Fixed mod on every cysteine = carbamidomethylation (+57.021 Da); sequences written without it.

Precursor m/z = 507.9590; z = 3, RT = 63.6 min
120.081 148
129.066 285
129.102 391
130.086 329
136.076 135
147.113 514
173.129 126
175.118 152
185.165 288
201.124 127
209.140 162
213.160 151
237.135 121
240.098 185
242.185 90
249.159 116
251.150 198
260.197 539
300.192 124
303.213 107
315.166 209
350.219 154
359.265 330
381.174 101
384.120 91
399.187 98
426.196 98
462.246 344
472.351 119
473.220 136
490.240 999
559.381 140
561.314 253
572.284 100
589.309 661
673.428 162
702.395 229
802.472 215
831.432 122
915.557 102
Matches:
#1 EQIHVLENSLVLK (secure, 99%)
Elemental formula: C68H116N18O21; Mass error: -0.7 ppm; Explained intensity: 76%; Bonds covered: 8 of 12; Cleavage: one end was not made by the enzyme; Order taken from the database: E1-V5
Labelled peaks:
147.11: y_1
260.20: y_2
359.27: y_3
472.35: y_4
559.38: y_5
673.43: y_6
802.47: y_7
915.56: y_8
129.10: y_1-H2O
130.09: y_1-NH3
242.19: y_2-H2O
240.10: b_2-H2O
490.24: b_4-H2O
589.31: b_5-H2O
702.40: b_6-H2O
831.43: b_7-H2O
173.13: SL-CO internal
185.17: VL-CO internal
201.12: SL internal
209.14: HV-CO internal
213.16: VL internal
237.14: HV internal
251.15: IH internal
300.19: SLV internal
315.17: NSL internal
350.22: IHV internal

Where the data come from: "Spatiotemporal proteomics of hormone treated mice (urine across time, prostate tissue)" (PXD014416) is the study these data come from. The sample material stems from Mus musculus. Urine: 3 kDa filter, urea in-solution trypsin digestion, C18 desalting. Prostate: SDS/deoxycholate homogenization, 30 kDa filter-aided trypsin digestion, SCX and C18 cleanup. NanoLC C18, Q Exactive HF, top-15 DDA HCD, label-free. Sample details: material: urine; treatment: untreated (before hormone pellet); time: 0 weeks. Proteins were proteolysed with trypsin. Fragmentation was done with HCD.